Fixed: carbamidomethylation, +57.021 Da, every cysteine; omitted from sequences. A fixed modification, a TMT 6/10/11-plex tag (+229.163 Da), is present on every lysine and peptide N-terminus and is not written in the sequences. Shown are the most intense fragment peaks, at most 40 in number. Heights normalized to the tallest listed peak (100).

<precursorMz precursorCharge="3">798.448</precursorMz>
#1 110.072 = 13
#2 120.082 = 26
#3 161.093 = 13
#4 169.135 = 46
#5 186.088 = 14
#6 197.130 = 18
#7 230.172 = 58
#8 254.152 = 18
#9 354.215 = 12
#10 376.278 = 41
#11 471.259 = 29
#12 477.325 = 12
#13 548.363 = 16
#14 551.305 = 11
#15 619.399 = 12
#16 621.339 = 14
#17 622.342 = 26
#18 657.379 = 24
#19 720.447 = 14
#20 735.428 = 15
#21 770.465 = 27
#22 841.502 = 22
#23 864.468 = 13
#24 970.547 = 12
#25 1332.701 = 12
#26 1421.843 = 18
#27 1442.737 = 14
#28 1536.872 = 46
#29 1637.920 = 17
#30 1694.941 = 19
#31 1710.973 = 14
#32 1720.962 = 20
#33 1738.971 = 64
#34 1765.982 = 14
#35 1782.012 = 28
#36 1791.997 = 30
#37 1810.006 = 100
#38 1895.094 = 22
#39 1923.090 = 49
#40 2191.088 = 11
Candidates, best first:
* SSFALESIKDTTALPVGGAA | 0.99
Modified residues: only the fixed ones
Calculated mass: 2392.3255 Da
Matched intensity: 71%
Backbone bonds with an ion: 11 of 19
Source protein: Lrp/AsnC family transcriptional regulator (H16_A3530, Q0K5Y2)
Organism: Cupriavidus necator
Peak annotations: 161.093 [y2]; 471.259 [y6]; 551.305 [b3]; 622.342 [b4]; 735.428 [b5]; 864.468 [b6]; 1421.843 [b9]; 1536.872 [b10]; 1637.920 [b11]; 1738.971 [b12]; 1810.006 [b13]; 1923.090 [b14]; 1720.962 [b12-18]; 1791.997 [b13-18]; 1710.973 [a12]; 1782.012 [a13]; 1895.094 [a14]; 169.135 [internal PV-28]; 186.088 [internal GGA]; 197.130 [internal PV]; 254.152 [internal PVG]; 120.082 [imm(F)]; 230.172 [cleaved tag]
Probably co-isolated: QAVEIAETNFQAAATAATK, charge 3, m/z 798.44; its peaks: 376.278 [y1]; 477.325 [y2]; 548.363 [y3]; 619.399 [y4]; 657.379 [b4]; 720.447 [y5]; 770.465 [b5]; 841.502 [b6]; 970.547 [b7]; 1332.701 [b10]

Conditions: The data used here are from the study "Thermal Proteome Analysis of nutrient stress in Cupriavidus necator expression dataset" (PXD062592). Sample: Cupriavidus necator H16. The sample: strain: H16; material: cells. The sample was digested using trypsin. Instrument of acquisition: Q Exactive. The peak lists were processed by MaxQuant, which moves fragments of known charge to their 1+ m/z.